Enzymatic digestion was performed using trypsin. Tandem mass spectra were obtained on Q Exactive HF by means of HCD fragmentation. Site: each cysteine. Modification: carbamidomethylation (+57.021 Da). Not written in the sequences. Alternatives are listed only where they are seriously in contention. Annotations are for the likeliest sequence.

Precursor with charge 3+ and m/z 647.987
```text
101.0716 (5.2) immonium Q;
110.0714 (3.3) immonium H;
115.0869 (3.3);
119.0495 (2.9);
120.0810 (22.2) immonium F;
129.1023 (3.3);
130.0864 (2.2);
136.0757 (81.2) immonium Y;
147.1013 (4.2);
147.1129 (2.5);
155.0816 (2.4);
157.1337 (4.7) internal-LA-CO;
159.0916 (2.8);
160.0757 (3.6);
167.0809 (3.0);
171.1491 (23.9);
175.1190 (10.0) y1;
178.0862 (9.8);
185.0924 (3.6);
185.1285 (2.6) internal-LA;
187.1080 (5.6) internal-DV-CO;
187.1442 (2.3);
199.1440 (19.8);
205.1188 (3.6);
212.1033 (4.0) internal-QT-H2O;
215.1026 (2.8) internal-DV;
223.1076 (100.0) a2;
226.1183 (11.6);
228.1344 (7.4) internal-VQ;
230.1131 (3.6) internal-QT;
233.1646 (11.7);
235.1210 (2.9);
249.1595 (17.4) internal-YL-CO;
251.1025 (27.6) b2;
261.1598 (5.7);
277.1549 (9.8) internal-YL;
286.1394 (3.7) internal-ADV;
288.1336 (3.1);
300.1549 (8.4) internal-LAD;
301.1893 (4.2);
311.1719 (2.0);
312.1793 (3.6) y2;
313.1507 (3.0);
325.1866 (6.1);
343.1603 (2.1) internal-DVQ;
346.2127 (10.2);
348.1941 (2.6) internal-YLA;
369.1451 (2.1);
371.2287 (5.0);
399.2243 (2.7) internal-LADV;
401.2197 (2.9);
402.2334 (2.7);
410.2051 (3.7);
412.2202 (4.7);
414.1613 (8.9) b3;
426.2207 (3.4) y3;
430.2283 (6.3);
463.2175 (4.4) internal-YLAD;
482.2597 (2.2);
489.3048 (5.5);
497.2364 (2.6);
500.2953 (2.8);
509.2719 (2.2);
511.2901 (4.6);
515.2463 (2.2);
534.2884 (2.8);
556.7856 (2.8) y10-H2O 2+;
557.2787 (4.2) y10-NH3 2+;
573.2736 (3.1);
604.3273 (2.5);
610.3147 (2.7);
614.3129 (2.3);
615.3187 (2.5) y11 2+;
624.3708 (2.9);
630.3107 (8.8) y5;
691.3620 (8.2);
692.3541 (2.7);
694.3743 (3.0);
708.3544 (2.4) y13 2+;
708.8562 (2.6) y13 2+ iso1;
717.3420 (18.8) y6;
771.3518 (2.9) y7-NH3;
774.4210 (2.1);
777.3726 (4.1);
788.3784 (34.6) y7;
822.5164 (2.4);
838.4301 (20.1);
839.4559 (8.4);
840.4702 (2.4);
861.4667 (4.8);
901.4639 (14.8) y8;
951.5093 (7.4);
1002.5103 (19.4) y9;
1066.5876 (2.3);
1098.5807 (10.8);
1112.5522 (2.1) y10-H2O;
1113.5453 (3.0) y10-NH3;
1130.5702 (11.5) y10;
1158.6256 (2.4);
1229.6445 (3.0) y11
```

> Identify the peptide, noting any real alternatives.
SYYLADVQTIASGFNHR, probability 0.99
Likely co-fragmented peptide: VVFLFSDTQIK, 2+, precursor 648.87. Ions: 147.1129 -> y1, 199.1440 -> b2, 346.2127 -> b3, 489.3048 -> y4, 604.3273 -> y5, 691.3620 -> y6, 838.4301 -> y7, 951.5093 -> y8, 1098.5807 -> y9